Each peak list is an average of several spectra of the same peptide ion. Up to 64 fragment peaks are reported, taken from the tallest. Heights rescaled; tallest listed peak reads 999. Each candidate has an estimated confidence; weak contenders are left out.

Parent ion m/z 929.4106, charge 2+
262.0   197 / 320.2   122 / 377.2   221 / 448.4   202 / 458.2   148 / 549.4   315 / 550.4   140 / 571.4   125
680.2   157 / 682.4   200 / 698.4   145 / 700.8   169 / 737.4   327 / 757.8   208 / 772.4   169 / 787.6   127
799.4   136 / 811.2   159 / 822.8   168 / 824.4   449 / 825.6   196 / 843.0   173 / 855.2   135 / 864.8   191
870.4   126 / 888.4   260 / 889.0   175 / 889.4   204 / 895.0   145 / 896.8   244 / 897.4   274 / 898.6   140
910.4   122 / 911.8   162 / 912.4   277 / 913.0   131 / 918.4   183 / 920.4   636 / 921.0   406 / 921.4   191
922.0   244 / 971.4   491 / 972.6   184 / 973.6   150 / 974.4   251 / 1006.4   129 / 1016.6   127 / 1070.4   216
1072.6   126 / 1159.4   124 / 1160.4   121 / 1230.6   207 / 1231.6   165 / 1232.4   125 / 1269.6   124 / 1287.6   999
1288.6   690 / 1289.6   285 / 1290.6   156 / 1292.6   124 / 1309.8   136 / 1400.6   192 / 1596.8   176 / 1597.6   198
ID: ITENIGC[Carbamidomethyl]VM[Oxidation]SGMTADSR
ID confidence: 99%
Mods: carbamidomethylation on C7 and oxidation on M9
Calculated monoisotopic mass: 1856.8067 Da
Order taken from the database: I1-E3, S16-R17
Peak annotations:
y2+ +SR: 262.0
y3+ +D: 377.2
y4+ +A: 448.4
y5+ +T: 549.4
y6+ +M: 680.2
y7+ +G: 737.4
y8+ +S: 824.4
y9+ +M[Oxidation]: 971.4
y10+ +V: 1070.4
y11+ +C[Carbamidomethyl]: 1230.6
y12+ +G: 1287.6
y13+ +I: 1400.6
y13++: 700.8
y14++ +N: 757.8
b4+: 458.2
b5+ +I: 571.4
b12+: 1309.8
b15+ +TAD: 1596.8
y12-H2O+: 1269.6
b8-NH3+: 870.4
b9-H2O+: 1016.6
b12-NH3+: 1292.6
precursor-H2O++: 920.4
y5+ isotope: 550.4
y8+ isotope: 825.6
y9+ isotope: 972.6
y11+ isotope: 1231.6
y12+ isotope: 1288.6

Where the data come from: Sampled organism(s): Danio rerio. Fragmentation was carried out by CID. Fragment tolerance: 0.5 m/z.